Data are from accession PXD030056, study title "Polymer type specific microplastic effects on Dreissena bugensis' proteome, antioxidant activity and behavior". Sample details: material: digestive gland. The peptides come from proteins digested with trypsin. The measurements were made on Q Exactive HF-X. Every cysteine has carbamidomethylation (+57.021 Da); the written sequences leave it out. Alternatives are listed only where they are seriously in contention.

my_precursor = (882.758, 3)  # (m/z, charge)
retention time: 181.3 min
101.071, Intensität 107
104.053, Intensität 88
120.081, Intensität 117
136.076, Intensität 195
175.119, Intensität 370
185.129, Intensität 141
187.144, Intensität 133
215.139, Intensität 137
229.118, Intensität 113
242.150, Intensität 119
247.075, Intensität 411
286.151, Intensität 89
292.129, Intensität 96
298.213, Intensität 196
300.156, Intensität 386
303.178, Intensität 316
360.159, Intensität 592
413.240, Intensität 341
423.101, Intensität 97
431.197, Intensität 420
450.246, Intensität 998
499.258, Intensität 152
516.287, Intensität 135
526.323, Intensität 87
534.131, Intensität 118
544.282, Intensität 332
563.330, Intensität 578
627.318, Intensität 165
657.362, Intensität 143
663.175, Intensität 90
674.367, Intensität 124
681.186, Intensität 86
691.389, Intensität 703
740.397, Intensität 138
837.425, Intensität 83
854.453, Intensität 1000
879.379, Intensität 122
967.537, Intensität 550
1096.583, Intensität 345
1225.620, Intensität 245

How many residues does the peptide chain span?
21 residues.

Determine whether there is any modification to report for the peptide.
Yes - oxidation on M12.

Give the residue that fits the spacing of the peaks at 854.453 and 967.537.
Delta = 113.084; match: leucine or isoleucine (L/I) (residue mass 113.084).

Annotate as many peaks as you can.
mz,ion
175.119,y1 +R
303.178,y2 +Q
450.246,y3 +F
563.330,y4 +I
691.389,y5 +Q
854.453,y6 +Y
967.537,y7 +L
1096.583,y8 +E
1225.620,y9 +E
247.075,b2 +MD
360.159,b3 +L
431.197,b4 +A
544.282,b5 +L
657.362,b6 +L
286.151,y2-NH3
674.367,y5-NH3
837.425,y6-NH3
879.379,y13-H2O++
740.397,b7-H2O
516.287,a5
185.129,internal-LA
187.144,internal-LT-CO
215.139,internal-LT
229.118,internal-DL
242.150,internal-LQ
292.129,internal-YQ
298.213,internal-LAL
300.156,internal-DLA
413.240,internal-DLAL
423.101,internal-CDM(+15.99)
101.071,imm Q
104.053,imm M
120.081,imm F
136.076,imm Y

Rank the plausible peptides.
  MDLALLTLQCDM(+15.99)EELYQIFQR (confidence 0.99)